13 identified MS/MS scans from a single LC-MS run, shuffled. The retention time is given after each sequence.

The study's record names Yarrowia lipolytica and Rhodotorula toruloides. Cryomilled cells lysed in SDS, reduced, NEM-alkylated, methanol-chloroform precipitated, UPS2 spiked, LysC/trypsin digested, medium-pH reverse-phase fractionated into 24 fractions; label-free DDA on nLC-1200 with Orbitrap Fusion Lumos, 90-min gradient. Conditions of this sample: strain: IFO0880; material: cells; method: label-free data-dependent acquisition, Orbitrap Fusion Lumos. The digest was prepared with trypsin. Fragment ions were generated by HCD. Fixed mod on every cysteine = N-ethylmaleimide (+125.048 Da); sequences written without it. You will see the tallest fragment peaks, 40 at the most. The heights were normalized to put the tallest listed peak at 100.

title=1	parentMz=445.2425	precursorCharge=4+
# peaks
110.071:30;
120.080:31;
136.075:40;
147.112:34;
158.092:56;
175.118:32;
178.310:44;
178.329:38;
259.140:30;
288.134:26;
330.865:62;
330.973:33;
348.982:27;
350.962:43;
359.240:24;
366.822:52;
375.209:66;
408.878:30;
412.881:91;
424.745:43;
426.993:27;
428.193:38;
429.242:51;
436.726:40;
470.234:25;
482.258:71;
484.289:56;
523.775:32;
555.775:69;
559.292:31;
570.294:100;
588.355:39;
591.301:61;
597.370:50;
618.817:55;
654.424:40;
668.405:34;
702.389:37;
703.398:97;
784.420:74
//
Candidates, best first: {"IRDVLAM[+15.9949]DVPSHRPR": 0.99}
Matched peaks: 110.071 is imm H; 158.092 is y1-NH3; 175.118 is y1; 375.209 is y6++; 424.745 is y7++; 429.242 is p-CH4SO++++; 482.258 is y8++; 484.289 is b4; 523.775 is y9-CH4SO++; 555.775 is y9++; 559.292 is y10-CH4SO++; 591.301 is y10++; 597.370 is b5; 668.405 is b6
RT (min): 31.9

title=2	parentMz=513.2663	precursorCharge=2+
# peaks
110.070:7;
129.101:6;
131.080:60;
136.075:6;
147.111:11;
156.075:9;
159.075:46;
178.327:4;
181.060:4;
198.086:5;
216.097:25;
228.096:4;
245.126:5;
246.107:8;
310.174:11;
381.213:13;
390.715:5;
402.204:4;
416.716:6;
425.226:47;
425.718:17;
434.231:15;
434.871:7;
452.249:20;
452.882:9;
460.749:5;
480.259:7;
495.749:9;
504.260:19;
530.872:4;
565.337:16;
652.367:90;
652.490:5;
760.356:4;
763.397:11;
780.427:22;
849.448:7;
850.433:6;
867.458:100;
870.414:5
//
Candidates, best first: {"SASQSIAAYK": 0.99}
Matched peaks: 129.101 is y1-H2O; 131.080 is a2; 136.075 is imm Y; 147.111 is y1; 159.075 is b2; 198.086 is SQ-H2O internal; 216.097 is SQ internal; 228.096 is b3-H2O; 246.107 is b3; 310.174 is y2; 381.213 is y3; 390.715 is y7++; 425.226 is y8-H2O++; 425.718 is y8-NH3++; 434.231 is y8++; 452.249 is y4; 460.749 is y9-H2O++; 504.260 is p-H2O++; 565.337 is y5; 652.367 is y6; 763.397 is y7-NH3; 780.427 is y7; 849.448 is y8-H2O; 850.433 is y8-NH3; 867.458 is y8
RT (min): 25.4

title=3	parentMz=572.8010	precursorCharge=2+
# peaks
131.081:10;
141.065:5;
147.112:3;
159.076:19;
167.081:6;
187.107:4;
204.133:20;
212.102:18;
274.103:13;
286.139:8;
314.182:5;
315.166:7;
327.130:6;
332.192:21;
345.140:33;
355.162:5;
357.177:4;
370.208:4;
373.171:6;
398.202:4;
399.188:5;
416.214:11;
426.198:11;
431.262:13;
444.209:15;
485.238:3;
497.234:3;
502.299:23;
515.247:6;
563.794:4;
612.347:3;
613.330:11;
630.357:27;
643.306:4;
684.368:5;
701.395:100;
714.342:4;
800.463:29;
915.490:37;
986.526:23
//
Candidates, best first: {"ASADVAQAVQGK": 0.99}
Matched peaks: 131.081 is a2; 141.065 is b2-H2O; 147.112 is y1; 159.076 is b2; 187.107 is y2-NH3; 204.133 is y2; 212.102 is b3-H2O; 274.103 is SAD internal; 286.139 is ADV internal; 314.182 is y3-H2O; 315.166 is y3-NH3; 327.130 is b4-H2O; 332.192 is y3; 345.140 is b4; 357.177 is ADVA internal; 370.208 is VAQA internal; 373.171 is SADV internal; 416.214 is a5; 426.198 is b5-H2O; 431.262 is y4; 444.209 is b5; 497.234 is b6-H2O; 502.299 is y5; 515.247 is b6; 563.794 is p-H2O++; 613.330 is y6-NH3; 630.357 is y6; 643.306 is b7; 684.368 is y7-NH3; 701.395 is y7; 714.342 is b8; 800.463 is y8; 915.490 is y9; 986.526 is y10
RT (min): 28.2

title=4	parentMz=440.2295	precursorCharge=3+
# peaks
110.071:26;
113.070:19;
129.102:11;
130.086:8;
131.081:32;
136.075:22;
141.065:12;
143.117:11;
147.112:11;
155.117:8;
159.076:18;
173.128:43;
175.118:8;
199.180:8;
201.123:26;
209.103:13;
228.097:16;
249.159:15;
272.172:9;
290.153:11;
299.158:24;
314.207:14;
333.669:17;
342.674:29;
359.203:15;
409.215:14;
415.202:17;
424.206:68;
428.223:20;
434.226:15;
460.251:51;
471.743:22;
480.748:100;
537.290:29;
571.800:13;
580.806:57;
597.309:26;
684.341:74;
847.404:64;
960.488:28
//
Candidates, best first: {"GTSLLYSHTSPR": 0.99}
Matched peaks: 110.071 is imm H; 131.081 is a2; 136.075 is imm Y; 141.065 is b2-H2O; 159.076 is b2; 173.128 is SL-CO internal; 175.118 is y1; 201.123 is SL internal; 228.097 is b3-H2O; 272.172 is y2; 290.153 is y5-H2O++; 299.158 is y5++; 314.207 is SLL internal; 333.669 is y6-H2O++; 342.674 is y6++; 359.203 is y3; 415.202 is y7-H2O++; 424.206 is y7++; 434.226 is p-H2O+++; 460.251 is y4; 537.290 is y9++; 571.800 is y10-H2O++; 580.806 is y10++; 597.309 is y5; 684.341 is y6; 847.404 is y7
RT (min): 31.5

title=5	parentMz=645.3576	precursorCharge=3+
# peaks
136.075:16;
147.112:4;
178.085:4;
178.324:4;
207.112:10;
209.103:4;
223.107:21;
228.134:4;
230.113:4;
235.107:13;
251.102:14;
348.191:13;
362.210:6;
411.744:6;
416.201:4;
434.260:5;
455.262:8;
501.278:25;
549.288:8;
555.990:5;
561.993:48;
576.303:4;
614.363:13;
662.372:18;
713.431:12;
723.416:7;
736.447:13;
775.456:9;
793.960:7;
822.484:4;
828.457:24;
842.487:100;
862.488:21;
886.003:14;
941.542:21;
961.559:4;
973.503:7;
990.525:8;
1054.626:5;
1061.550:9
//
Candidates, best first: {"YSPDGRLLAVSLLDSTVK": 0.99}
Matched peaks: 136.075 is imm Y; 147.112 is y1; 223.107 is a2; 251.102 is b2; 434.260 is y4; 549.288 is y5; 561.993 is y16+++; 662.372 is y6; 736.447 is y14++; 775.456 is y7; 793.960 is y15++; 842.487 is y16++; 862.488 is y8; 886.003 is y17++; 961.559 is y9; 973.503 is b9
RT (min): 81.6

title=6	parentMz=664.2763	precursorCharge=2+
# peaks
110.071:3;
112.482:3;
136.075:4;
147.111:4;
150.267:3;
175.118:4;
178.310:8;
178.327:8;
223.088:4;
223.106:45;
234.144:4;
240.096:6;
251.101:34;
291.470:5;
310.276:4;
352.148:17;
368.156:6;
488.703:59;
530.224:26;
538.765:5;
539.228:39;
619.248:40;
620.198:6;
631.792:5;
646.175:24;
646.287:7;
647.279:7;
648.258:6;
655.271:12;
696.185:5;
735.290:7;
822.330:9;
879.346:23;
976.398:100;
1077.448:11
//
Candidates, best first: {"SYTPGSSADCSK": 0.99}
Matched peaks: 136.075 is imm Y; 147.111 is y1; 223.106 is a2; 234.144 is y2; 251.101 is b2; 352.148 is b3; 368.156 is y6++; 488.703 is y9++; 530.224 is y10-H2O++; 539.228 is y10++; 648.258 is y5; 655.271 is p-H2O++; 735.290 is y6; 822.330 is y7; 879.346 is y8; 976.398 is y9; 1077.448 is y10
RT (min): 27.8

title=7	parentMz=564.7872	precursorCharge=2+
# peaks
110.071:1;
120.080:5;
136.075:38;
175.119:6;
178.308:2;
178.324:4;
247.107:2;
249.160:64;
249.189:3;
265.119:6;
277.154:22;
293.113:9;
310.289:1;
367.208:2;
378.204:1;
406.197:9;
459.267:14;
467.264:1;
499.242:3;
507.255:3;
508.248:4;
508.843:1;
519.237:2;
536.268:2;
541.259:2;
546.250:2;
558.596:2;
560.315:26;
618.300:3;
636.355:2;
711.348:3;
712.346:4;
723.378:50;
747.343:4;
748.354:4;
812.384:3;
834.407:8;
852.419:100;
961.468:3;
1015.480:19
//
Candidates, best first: {"LYEYTGNLR": 0.99}
Matched peaks: 136.075 is imm Y; 175.119 is y1; 247.107 is YT-H2O internal; 249.160 is a2; 265.119 is YT internal; 277.154 is b2; 293.113 is YE internal; 378.204 is a3; 406.197 is b3; 459.267 is y4; 499.242 is y8-H2O++; 508.248 is y8++; 560.315 is y5; 723.378 is y6; 834.407 is y7-H2O; 852.419 is y7; 1015.480 is y8
RT (min): 40.8

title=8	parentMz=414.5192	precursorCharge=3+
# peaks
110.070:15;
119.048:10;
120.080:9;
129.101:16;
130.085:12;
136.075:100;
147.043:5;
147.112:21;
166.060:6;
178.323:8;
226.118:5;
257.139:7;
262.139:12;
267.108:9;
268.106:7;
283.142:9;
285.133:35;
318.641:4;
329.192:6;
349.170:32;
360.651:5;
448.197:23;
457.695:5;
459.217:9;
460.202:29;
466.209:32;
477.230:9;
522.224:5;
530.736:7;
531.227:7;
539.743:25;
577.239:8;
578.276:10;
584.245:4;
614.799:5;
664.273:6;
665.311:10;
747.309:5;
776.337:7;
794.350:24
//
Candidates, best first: {"YFHESTQSDK": 0.99}
Matched peaks: 110.070 is imm H; 120.080 is imm F; 129.101 is y1-H2O; 130.085 is y1-NH3; 136.075 is imm Y; 147.112 is y1; 257.139 is FH-CO internal; 262.139 is y2; 267.108 is HE internal; 283.142 is a2; 285.133 is FH internal; 349.170 is y3; 448.197 is b3; 457.695 is y8-NH3++; 459.217 is y4-H2O; 460.202 is y4-NH3; 466.209 is y8++; 477.230 is y4; 530.736 is y9-H2O++; 531.227 is y9-NH3++; 539.743 is y9++; 577.239 is b4; 578.276 is y5; 664.273 is b5; 665.311 is y6; 747.309 is b6-H2O; 776.337 is y7-H2O; 794.350 is y7
RT (min): 15.0

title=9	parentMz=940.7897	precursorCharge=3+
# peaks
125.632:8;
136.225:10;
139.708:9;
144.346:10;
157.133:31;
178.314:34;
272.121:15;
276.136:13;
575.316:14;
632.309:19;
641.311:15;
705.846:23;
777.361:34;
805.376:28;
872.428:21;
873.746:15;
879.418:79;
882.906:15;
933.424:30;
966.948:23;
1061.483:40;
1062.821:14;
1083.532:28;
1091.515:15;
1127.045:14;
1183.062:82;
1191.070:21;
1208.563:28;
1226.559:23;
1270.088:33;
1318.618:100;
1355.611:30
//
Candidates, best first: {"AIPSSPPTHPAPNPTFFQQDDSELAR": 0.99}
Matched peaks: 157.133 is a2; 272.121 is PSS internal; 575.316 is y5; 777.361 is y13++; 805.376 is y7; 879.418 is y24+++; 882.906 is y15++; 933.424 is y8; 966.948 is y17++; 1061.483 is y9; 1183.062 is y21++; 1208.563 is y10; 1226.559 is y22++; 1270.088 is y23++; 1318.618 is y24++; 1355.611 is y11
RT (min): 60.6

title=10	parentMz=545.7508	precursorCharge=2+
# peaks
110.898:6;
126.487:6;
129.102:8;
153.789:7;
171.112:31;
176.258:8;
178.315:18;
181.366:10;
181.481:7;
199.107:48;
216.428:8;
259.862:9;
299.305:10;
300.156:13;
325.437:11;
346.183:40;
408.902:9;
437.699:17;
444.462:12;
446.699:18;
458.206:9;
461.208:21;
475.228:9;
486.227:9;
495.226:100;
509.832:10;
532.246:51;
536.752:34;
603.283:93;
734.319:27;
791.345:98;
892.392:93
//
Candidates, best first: {"TPTGMAADGGGR": 0.99}
Matched peaks: 171.112 is a2; 199.107 is b2; 300.156 is b3; 346.183 is y4; 446.699 is y10++; 458.206 is PTGMA internal; 461.208 is y5; 495.226 is y11++; 532.246 is y6; 603.283 is y7; 734.319 is y8; 791.345 is y9; 892.392 is y10
RT (min): 18.1

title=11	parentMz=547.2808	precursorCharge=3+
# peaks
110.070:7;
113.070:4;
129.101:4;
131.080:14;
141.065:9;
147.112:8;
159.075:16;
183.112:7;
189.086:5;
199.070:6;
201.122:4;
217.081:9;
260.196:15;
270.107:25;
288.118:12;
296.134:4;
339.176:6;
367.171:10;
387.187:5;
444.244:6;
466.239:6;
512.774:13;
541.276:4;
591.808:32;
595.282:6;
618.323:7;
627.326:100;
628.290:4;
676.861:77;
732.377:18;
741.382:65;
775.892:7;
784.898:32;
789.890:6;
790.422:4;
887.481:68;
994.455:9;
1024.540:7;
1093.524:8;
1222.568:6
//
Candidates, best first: {"ASEVASAHPTSNVEIK": 0.99}
Matched peaks: 110.070 is imm H; 129.101 is y1-H2O; 131.080 is a2; 141.065 is b2-H2O; 147.112 is y1; 159.075 is b2; 189.086 is TS internal; 199.070 is SE-H2O internal; 217.081 is SE internal; 260.196 is y2; 270.107 is b3-H2O; 288.118 is b3; 296.134 is SAH internal; 367.171 is ASAH internal; 387.187 is b4; 444.244 is y8++; 512.774 is y9++; 541.276 is p-H2O+++; 591.808 is y11++; 618.323 is y12-H2O++; 627.326 is y12++; 628.290 is PTSNVE internal; 676.861 is y13++; 732.377 is y14-H2O++; 741.382 is y14++; 775.892 is y15-H2O++; 784.898 is y15++; 790.422 is y7; 887.481 is y8; 1024.540 is y9
RT (min): 30.2

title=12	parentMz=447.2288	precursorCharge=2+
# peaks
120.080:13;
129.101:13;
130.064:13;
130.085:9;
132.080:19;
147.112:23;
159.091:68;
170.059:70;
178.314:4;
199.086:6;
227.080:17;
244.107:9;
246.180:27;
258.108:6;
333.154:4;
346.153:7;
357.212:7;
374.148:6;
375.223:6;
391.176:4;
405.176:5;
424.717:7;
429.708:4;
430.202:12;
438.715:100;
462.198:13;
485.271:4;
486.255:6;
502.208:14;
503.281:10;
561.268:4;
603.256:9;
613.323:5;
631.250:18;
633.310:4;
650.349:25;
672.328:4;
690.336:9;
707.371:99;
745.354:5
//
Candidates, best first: {"WGFQEVK": 0.99}
Matched peaks: 120.080 is imm F; 129.101 is y1-H2O; 130.085 is y1-NH3; 147.112 is y1; 159.091 is imm W; 244.107 is b2; 246.180 is y2; 258.108 is QE internal; 333.154 is GFQ internal; 357.212 is y3-H2O; 375.223 is y3; 391.176 is b3; 405.176 is FQE internal; 438.715 is p-NH3++; 462.198 is GFQE internal; 485.271 is y4-H2O; 486.255 is y4-NH3; 502.208 is b4-NH3; 503.281 is y4; 631.250 is b5-NH3; 650.349 is y5; 707.371 is y6
RT (min): 47.2

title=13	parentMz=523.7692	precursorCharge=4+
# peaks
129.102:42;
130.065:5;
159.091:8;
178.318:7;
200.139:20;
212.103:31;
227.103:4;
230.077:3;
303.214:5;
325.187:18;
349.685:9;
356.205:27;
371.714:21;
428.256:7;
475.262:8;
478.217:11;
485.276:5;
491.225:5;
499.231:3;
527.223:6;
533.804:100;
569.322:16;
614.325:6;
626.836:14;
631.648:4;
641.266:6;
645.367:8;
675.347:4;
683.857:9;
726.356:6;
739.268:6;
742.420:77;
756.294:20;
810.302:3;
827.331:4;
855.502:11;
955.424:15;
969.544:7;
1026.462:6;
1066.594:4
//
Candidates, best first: {"AKPEGGWNDAPNLPGLGDRK": 0.99}
Matched peaks: 129.102 is y1-H2O; 159.091 is y4+++; 200.139 is b2; 212.103 is PN internal; 227.103 is PE internal; 230.077 is ND internal; 303.214 is y2; 325.187 is PNL internal; 356.205 is y10+++; 371.714 is y7++; 428.256 is y8++; 475.262 is y4; 478.217 is b9++; 485.276 is y9++; 527.223 is PEGGW internal; 533.804 is y10++; 569.322 is y11++; 626.836 is y12++; 631.648 is y18+++; 641.266 is PEGGWN internal; 645.367 is y6; 675.347 is y13-NH3++; 683.857 is y13++; 726.356 is b7; 742.420 is y7; 855.502 is y8; 955.424 is b9; 969.544 is y9; 1026.462 is b10; 1066.594 is y10
RT (min): 50.5